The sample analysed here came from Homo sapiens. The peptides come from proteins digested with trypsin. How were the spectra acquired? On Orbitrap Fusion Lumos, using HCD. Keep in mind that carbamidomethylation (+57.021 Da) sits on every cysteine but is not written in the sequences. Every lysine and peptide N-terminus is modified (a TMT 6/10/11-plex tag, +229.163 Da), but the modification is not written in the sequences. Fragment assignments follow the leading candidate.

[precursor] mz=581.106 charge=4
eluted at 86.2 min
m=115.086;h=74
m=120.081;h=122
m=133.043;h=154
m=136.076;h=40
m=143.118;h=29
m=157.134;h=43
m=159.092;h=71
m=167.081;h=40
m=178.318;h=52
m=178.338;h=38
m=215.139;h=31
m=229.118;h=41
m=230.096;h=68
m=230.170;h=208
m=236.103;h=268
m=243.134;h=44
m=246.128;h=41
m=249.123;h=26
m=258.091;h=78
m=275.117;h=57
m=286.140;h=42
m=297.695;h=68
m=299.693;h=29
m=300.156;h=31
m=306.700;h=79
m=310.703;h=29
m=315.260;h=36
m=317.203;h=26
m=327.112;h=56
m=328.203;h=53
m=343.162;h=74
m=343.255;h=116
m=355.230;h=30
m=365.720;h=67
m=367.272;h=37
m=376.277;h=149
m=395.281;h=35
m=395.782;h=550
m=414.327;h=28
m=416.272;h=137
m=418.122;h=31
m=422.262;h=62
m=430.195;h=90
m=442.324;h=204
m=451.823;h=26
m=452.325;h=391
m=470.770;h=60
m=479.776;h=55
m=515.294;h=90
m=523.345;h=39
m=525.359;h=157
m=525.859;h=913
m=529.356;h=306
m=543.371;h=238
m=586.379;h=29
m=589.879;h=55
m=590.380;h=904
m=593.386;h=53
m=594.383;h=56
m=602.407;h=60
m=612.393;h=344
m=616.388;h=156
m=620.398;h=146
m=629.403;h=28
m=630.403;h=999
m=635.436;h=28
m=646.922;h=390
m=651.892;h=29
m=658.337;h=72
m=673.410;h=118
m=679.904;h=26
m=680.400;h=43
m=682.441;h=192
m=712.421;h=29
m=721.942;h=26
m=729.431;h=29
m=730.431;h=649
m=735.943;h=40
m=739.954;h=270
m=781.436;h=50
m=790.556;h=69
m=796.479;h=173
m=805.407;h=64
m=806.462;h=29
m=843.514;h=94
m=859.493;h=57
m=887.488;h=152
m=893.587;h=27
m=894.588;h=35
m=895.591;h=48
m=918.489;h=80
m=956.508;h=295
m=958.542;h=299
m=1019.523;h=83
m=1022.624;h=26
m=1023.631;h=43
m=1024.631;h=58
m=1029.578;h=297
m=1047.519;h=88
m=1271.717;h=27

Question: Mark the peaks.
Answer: y1 = 376.277, y2^2 = 367.272, y3 = 790.556, y3^2 = 395.782, y4^2 = 452.325, y5^2 = 525.859, y6^2 = 590.380, y7^2 = 646.922, y8^2 = 682.441, y9^2 = 739.954, b1 = 317.203, b2 = 416.272, b3 = 529.356, b4 = 616.388, b5 = 673.410, b6 = 730.431, b7 = 843.514, b8 = 958.542, b9 = 1029.578, b11 = 1271.717, b6-H2O = 712.421, int(LE-CO) = 215.139, int(LD) = 229.118, int(LE) = 243.134, int(GLD) = 286.140, int(LDA) = 300.156, int(GGLD) = 343.162, imm. F = 120.081, cleaved tag = 230.170

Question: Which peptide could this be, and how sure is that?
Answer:
  SVISGGLDALEFIGKK (very strong, 99%)

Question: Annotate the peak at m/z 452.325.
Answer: The ion observed at m/z 452.325 is y4^2. It represents the last 4 residues (IGKK), charge 2+.

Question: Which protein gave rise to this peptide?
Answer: Protein FAM114A2 (FAM114A2, Q9NRY5), residues 168 to 183.

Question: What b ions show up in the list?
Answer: b1, b2, b3, b4, b5, b6, b7, b8, b9 and b11.

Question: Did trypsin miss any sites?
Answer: The enzyme failed to cut after K15, giving a count of 1.